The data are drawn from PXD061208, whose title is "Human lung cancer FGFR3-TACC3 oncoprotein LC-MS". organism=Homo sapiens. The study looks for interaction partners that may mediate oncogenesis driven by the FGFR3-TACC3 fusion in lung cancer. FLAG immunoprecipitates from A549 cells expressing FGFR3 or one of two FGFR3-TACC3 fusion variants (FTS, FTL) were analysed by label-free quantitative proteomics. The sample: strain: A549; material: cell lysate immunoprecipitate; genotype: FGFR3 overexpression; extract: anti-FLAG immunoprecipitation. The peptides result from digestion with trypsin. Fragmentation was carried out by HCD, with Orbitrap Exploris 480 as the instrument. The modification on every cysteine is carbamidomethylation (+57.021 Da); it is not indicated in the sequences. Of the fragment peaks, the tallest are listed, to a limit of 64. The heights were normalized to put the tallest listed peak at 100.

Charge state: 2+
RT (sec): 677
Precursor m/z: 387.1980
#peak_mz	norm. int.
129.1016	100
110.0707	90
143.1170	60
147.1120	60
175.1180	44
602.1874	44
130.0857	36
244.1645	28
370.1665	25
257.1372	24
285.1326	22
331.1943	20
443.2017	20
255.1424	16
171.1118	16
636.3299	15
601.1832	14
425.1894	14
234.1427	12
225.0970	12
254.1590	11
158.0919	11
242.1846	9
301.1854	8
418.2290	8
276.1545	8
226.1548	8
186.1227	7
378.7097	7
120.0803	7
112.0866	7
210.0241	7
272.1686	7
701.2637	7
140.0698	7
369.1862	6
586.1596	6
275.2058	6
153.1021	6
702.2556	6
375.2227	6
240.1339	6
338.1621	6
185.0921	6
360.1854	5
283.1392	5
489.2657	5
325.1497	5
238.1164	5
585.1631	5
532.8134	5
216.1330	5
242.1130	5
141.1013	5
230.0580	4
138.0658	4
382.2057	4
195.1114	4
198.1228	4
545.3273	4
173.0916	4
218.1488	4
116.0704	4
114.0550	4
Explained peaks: [(147.1120, "y1 +K"), (234.1427, "y2 +S"), (331.1943, "y3 +P"), (418.2290, "y4 +S"), (489.2657, "y5 +A"), (636.3299, "y6 +F"), (285.1326, "b2 +HF"), (443.2017, "b4 +AS"), (129.1016, "y1-H2O"), (130.0857, "y1-NH3"), (216.1330, "y2-H2O"), (338.1621, "b3-H2O"), (425.1894, "b4-H2O"), (257.1372, "a2"), (110.0707, "Imm-H"), (120.0803, "Imm-F")]
Shortlist:
1) HFASPSK, probability 0.99
Theoretical neutral mass: 772.3868 Da | Mass error: -6.9 ppm | Share of listed intensity explained: 47% | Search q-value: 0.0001